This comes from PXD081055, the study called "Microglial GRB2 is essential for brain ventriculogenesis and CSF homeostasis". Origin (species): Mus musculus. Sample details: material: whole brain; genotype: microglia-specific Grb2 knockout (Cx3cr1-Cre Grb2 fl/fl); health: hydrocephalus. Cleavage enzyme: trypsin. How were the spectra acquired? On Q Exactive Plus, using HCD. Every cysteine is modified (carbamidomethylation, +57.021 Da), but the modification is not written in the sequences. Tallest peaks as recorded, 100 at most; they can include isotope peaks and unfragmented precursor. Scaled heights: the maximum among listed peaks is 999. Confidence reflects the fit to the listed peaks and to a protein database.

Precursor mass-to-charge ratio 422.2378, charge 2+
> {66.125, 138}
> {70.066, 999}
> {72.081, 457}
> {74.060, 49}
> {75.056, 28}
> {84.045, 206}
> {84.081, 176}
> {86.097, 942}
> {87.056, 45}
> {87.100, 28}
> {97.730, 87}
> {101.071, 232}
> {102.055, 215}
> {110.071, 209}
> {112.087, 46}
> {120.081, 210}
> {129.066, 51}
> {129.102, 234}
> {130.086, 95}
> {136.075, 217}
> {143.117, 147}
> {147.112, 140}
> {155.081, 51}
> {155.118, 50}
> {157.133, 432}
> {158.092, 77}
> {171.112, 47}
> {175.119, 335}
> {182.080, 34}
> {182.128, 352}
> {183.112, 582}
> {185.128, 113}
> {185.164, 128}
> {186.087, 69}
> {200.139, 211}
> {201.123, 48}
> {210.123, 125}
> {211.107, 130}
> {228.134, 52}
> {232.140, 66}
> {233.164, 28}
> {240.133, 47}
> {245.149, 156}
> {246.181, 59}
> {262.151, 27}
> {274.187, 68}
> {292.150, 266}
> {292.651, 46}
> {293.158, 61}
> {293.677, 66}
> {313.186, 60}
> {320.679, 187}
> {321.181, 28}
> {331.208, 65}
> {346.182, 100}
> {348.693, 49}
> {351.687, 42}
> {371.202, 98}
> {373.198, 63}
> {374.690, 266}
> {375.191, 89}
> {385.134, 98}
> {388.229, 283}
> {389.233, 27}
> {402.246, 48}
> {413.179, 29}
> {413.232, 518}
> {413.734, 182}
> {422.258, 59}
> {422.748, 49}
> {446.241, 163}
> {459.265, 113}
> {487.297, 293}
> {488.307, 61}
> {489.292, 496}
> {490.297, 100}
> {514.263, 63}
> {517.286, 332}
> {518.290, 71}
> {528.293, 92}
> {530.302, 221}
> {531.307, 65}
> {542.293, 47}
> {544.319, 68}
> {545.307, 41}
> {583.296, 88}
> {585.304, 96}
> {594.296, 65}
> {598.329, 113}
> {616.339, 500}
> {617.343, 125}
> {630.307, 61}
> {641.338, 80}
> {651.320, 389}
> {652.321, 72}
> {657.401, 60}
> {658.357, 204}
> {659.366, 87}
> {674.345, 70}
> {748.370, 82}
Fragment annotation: 175.119 [y_1 +R], 274.187 [y_2 +V], 388.229 [y_3 +N], 487.297 [y_4 +V], 616.339 [y_5 +E], 228.134 [b_2 +QV], 158.092 [y_1-NH3], 371.202 [y_3-NH3], 598.329 [y_5-H2O], 210.123 [b_2-H2O], 211.107 [b_2-NH3], 101.071 [a_1], 200.139 [a_2], 413.232 [precursor-H2O^2], 313.186 [VNV internal], 72.081 [V immonium], 84.045 [E-H2O immonium], 87.056 [N immonium], 102.055 [E immonium], 112.087 [R-NH3 immonium], 389.233 [y_3 iso1], 413.734 [precursor-H2O^2 iso1], 617.343 [y_5 iso1]
Best candidate: QVEVNVR, probability 0.99
PTMs: none | Formula: C35H62N12O12 | Calculated monoisotopic mass: 842.4610 Da | Error: +0.0 ppm | Organism: Mus musculus